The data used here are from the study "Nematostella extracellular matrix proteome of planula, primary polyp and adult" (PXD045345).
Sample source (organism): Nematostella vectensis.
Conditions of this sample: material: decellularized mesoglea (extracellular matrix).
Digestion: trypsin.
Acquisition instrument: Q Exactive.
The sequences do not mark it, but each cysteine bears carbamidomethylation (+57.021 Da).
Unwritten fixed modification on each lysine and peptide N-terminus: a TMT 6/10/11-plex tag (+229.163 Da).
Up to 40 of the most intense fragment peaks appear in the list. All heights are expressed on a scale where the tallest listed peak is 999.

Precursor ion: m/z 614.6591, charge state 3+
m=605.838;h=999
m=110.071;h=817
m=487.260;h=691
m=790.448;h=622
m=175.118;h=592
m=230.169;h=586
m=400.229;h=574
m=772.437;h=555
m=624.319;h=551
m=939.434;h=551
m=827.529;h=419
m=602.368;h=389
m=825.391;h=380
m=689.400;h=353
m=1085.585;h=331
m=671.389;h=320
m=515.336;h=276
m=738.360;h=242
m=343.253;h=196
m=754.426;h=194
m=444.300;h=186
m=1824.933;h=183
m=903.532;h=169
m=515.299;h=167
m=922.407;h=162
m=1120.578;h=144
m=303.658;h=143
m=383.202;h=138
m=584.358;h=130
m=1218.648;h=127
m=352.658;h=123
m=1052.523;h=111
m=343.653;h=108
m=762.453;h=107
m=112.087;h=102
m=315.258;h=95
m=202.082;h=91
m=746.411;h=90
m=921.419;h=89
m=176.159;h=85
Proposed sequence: ITASSTLNSNHSPQR
Estimated probability: 0.99
PTMs: only the fixed ones
Monoisotopic mass: 1840.9594 Da
Cleavages seen: 13 of 14
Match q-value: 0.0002
From protein: F5/8 type C domain-containing protein (NEMVEDRAFT_v1g105429, A7S5M9)
Species: Nematostella vectensis
Neutral mass: 1840.955 Da
Fragment matches: y1 175.118, y3 400.229, y4 487.260, y5 624.319, y6 738.360, y7 825.391, y8 939.434, y9 1052.523, b1 343.253, b2 444.300, b3 515.336, b4 602.368, b5 689.400, b6 790.448, b7 903.532, b10 1218.648, y3-NH3 383.202, y5-H2O²⁺ 303.658, y8-H2O 921.419, y8-NH3 922.407, b4-H2O 584.358, b5-H2O 671.389, b6-H2O 772.437, a1 315.258, a6 762.453, int NS 202.082, H immonium 110.071, R-NH3 immonium 112.087, tag ion 230.169